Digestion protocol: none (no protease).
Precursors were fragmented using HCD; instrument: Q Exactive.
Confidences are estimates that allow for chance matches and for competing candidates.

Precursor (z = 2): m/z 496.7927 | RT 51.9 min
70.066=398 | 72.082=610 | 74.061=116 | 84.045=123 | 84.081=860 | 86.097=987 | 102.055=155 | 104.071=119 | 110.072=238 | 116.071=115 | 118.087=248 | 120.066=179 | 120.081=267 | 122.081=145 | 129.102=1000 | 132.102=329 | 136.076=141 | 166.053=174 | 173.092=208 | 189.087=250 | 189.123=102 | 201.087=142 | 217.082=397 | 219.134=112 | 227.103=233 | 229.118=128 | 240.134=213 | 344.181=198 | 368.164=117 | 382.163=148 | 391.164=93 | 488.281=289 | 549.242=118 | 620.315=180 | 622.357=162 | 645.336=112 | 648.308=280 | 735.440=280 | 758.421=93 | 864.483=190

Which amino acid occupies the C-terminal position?
L/I, that is, leucine or isoleucine.

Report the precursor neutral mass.
From (m/z − 1.00728) × 2 we get 991.571 Da.

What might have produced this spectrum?
KELGKFTGL
Match confidence: 0.90
Lower-ranked matches: KELGKAFIS (prob. 0.05)
Another sequence also explains some of the peaks.

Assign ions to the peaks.
imm(T) at 74.061; imm(E-H2O) at 84.045; imm(K-NH3) at 84.081; imm(L/I) at 86.097; imm(E) at 102.055; imm(F) at 120.081; y_1 at 132.102; y_2 at 189.123; b_2-H2O at 240.134; parent-NH3^2+ at 488.281; y_6 at 622.357; y_7 at 735.440; y_8 at 864.483

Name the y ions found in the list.
y1, y2, y6, y7 and y8.

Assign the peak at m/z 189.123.
Peak at m/z 189.123, assigned y_2: the last 2 residues (GL), charge 1+.

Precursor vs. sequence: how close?
Taking 496.7924 as the calculated m/z, the error equals +0.6 ppm.

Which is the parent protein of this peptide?
ATP-dependent RNA helicase DDX54 (DDX54, Q8TDD1), residues 187 to 195.